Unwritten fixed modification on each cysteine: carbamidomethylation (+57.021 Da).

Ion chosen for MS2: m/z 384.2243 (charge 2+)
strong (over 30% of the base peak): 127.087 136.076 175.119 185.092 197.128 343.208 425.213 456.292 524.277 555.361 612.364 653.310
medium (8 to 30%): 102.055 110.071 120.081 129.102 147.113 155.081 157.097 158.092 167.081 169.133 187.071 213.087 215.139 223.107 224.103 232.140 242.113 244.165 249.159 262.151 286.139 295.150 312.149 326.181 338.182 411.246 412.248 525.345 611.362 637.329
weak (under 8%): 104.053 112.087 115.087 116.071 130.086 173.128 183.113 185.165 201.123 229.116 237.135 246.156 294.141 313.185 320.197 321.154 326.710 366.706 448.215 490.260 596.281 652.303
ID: DPVLPAR
Match confidence: very high, 99%
Modifications: none; Molecular formula: C34H58N10O10; Share of listed intensity explained: 33%; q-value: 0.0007; Organism: Homo sapiens; Measured neutral mass: 766.434 Da; Residues the ladder does not order: none
What each peak is:
- immonium R-NH3, 112.087
- y1-NH3, 158.092
- y1, 175.119
- a2, 185.092
- b2, 213.087
- y2, 246.156
- b3-H2O, 294.141
- y3-NH3, 326.181
- y6++, 326.710
- y3, 343.208
- y4, 456.292
- y5, 555.361

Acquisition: The sample was obtained from Homo sapiens. Conditions of this sample: strain: VCaP; material: prostate cancer cell line. Protein digestion was performed with trypsin. Spectra were recorded on Q Exactive Plus using HCD fragmentation.